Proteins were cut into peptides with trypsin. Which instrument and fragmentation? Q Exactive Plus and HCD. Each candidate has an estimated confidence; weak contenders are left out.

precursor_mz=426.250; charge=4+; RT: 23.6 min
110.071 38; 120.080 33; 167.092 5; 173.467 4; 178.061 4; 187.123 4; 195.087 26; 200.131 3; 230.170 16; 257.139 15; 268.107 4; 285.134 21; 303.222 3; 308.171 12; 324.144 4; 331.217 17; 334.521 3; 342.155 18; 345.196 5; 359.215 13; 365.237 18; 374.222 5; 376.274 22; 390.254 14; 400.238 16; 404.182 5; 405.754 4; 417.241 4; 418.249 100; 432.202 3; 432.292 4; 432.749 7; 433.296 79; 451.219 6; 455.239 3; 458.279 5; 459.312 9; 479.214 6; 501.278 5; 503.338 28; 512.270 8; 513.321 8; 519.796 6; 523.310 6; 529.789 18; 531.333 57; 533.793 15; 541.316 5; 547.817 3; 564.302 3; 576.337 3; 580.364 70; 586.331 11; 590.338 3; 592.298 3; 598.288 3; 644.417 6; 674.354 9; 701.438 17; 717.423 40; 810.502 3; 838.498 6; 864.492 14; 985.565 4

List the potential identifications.
1. (+229.16)-TSILGHFHFGK(+229.16) (confident, 99%)

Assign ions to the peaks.
110.071	imm. H
120.080	imm. F
167.092	internal GH-CO
195.087	internal GH
230.170	cleaved tag
257.139	internal HF-CO
285.134	internal HF
303.222	a1
308.171	internal LGH
331.217	b1
334.521	y6+++
342.155	internal GHF
359.215	y4++
376.274	y1
390.254	a2
400.238	b2-H2O
418.249	b2
432.202	internal FHF
432.749	y5++
433.296	y2
455.239	internal LGHF
479.214	internal GHFH
501.278	y6++
503.338	a3
513.321	b3-H2O
529.789	y7++
531.333	b3
580.364	y3
586.331	y8++
644.417	b4
701.438	b5
717.423	y4
810.502	a6
838.498	b6
864.492	y5
985.565	b7

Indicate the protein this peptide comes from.
Meiotic expression up-regulated protein 6 PH domain-containing protein (CTHT_0073550, G0SHV9, Chaetomium thermophilum), residues 380 to 390.

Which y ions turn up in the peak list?
y1, y2, y3, y4, y5, y6, y7 and y8.

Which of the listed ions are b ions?
b1, b2, b3, b4, b5, b6 and b7.

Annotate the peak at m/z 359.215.
The ion observed at m/z 359.215 is y4++. It represents the last 4 residues (HFGK), charge 2+.